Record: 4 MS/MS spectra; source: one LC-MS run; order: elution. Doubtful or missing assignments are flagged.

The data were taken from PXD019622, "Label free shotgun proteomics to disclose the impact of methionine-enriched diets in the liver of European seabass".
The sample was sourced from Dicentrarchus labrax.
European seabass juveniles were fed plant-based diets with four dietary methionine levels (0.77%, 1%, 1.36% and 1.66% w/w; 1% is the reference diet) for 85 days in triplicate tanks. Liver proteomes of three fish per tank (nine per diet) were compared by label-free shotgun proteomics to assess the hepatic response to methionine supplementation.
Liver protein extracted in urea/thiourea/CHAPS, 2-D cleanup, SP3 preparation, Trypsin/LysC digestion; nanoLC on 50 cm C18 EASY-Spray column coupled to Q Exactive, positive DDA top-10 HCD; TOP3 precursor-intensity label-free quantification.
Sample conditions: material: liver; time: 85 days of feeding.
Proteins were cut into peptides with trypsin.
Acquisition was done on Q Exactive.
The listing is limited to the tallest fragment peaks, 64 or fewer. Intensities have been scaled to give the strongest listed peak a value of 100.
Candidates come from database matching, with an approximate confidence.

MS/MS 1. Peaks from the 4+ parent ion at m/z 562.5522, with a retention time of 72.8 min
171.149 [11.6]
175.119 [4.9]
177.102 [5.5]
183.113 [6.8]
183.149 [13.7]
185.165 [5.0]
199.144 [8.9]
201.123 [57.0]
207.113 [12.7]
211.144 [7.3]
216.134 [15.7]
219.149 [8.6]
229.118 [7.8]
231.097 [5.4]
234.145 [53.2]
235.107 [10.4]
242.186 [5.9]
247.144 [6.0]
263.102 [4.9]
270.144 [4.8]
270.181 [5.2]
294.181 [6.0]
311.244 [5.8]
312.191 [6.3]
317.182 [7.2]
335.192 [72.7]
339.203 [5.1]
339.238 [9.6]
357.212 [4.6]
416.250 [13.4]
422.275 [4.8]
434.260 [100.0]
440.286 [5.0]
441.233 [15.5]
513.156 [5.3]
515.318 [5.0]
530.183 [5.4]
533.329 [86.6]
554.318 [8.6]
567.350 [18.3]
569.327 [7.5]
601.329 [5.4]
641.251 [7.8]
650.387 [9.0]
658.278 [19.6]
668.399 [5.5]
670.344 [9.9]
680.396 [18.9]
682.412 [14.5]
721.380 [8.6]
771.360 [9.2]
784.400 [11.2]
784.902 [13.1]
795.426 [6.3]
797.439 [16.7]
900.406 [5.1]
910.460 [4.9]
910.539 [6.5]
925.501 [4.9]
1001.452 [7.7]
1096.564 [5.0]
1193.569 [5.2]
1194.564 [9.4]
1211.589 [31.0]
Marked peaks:
- 234.145: y2
- 335.192: y3
- 434.260: y4
- 533.329: y5
- 680.396: y6
- 795.426: y7
- 229.118: b2
- 357.212: b3
- 567.350: b5
- 668.399: b6
- 797.439: b7
- 784.400: b14^2
- 216.134: y2-18
- 317.182: y3-18
- 416.250: y4-18
- 515.318: y5-18
- 339.203: b3-18
- 650.387: b6-18
- 201.123: a2
- 171.149: internal VV-28
- 183.149: internal PI-28
- 199.144: internal VV
- 211.144: internal PI
- 219.149: internal FV-28
- 231.097: internal TE
- 235.107: internal DF-28
- 242.186: internal IK
- 247.144: internal FV
- 263.102: internal DF
- 294.181: internal PIT-18
- 312.191: internal PIT
- 339.238: internal IKP
- 440.286: internal KPIT
- 441.233: internal PITE
- 554.318: internal PITEI
- 682.412: internal PITEIK
- 784.902: b14^2 M+1
Candidates, best first:
1) DIKPITEIKQN(+0.98)GNDFVVTSK: 0.70
2) DIKPITEIKQNGN(+0.98)DFVVTSK: 0.25

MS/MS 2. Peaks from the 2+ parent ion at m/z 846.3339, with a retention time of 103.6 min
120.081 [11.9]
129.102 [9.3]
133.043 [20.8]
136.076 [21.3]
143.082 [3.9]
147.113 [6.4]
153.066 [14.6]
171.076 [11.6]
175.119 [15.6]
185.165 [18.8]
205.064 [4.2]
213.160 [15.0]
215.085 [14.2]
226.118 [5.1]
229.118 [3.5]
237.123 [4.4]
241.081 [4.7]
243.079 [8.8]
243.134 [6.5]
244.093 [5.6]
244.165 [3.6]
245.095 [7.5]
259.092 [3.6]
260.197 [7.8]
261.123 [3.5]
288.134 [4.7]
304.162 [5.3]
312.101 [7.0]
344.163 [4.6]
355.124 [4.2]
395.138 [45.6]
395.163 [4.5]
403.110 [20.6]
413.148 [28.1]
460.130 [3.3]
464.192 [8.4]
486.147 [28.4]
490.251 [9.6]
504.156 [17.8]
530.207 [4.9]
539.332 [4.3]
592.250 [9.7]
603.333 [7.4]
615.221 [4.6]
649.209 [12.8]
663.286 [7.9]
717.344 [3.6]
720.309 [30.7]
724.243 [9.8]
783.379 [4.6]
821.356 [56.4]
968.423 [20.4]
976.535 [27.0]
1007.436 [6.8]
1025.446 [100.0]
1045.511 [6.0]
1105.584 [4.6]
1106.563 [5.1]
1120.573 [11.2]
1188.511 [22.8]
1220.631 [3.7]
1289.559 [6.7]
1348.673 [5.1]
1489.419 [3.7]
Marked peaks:
- 175.119: y1
- 304.162: y2
- 464.192: y3
- 592.250: y4
- 663.286: y5
- 720.309: y6
- 821.356: y7
- 968.423: y8
- 1025.446: y9
- 1188.511: y10
- 1289.559: y11
- 243.079: b2
- 403.110: b3
- 504.156: b4
- 724.243: b6
- 1007.436: y9-18
- 486.147: b4-18
- 649.209: b5-18
- 215.085: a2
- 120.081: immonium F
- 133.043: immonium C(cam)
- 136.076: immonium Y
Candidates, best first:
1) C(+39.99)VC(+57.02)TYGFTGAQC(+57.02)ER: 0.75
2) another sequence or form: 0.25

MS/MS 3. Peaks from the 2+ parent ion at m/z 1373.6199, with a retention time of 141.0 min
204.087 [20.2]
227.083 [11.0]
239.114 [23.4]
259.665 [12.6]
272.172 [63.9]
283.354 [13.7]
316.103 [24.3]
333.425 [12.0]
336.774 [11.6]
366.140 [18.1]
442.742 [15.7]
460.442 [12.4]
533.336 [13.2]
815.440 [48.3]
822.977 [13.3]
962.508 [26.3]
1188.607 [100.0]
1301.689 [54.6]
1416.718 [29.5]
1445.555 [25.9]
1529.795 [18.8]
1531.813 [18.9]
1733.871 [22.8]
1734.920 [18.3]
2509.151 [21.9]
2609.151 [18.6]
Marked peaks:
- 272.172: y2
- 815.440: y7
- 962.508: y8
- 1188.607: y10
- 1301.689: y11
- 1416.718: y12
- 1529.795: y13
- 1733.871: y15
- 2609.151: y22
- 239.114: b2
- 1445.555: b12
Candidates, best first:
1) HTPDC(+57.02)NC(+57.02)QGFIDLPEFPFGLEPR: 0.90
Calculated mass: 2745.2316 Da
Matched intensity: 65%

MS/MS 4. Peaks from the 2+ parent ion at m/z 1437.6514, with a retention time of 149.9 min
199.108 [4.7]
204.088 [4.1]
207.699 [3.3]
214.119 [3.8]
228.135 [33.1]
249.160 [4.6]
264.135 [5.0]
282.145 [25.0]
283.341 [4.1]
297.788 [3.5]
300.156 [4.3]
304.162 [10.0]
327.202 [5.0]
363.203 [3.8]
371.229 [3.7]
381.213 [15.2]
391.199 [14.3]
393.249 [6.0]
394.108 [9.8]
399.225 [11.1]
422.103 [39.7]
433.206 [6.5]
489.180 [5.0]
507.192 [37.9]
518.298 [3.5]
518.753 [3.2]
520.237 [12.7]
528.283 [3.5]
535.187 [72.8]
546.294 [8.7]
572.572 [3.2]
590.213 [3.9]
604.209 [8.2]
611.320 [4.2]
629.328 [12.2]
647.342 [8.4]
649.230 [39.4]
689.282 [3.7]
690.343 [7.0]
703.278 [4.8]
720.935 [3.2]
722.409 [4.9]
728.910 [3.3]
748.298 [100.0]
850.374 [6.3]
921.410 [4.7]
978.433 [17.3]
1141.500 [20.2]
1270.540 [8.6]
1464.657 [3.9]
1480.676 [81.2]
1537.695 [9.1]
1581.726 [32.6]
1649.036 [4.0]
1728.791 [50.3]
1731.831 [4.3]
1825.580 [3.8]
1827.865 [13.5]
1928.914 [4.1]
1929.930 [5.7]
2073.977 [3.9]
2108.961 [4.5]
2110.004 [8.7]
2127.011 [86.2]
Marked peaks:
- 304.162: y2
- 433.206: y3
- 520.237: y4
- 690.343: y6
- 850.374: y7
- 921.410: y8
- 978.433: y9
- 1141.500: y10
- 1270.540: y11
- 1480.676: y13
- 1581.726: y14
- 1728.791: y15
- 1827.865: y16
- 1928.914: y17
- 2127.011: y19
- 422.103: b3
- 535.187: b4
- 649.230: b5
- 748.298: b6
- 394.108: a3
- 507.192: a4
- 199.108: internal PT
- 214.119: internal NV
- 228.135: internal IN
- 282.145: internal PTT-18
- 300.156: internal PTT
- 327.202: internal INV
- 391.199: internal YIN
- 399.225: internal VPTT
- 546.294: internal PTTVF
- 647.342: internal PTTVFT
- 1929.930: y17 M+1
Candidates, best first:
1) C(+39.99)DYINVPTTVFTPLEYGAC(+57.02)GLSEER: 0.70
2) another sequence or form: 0.30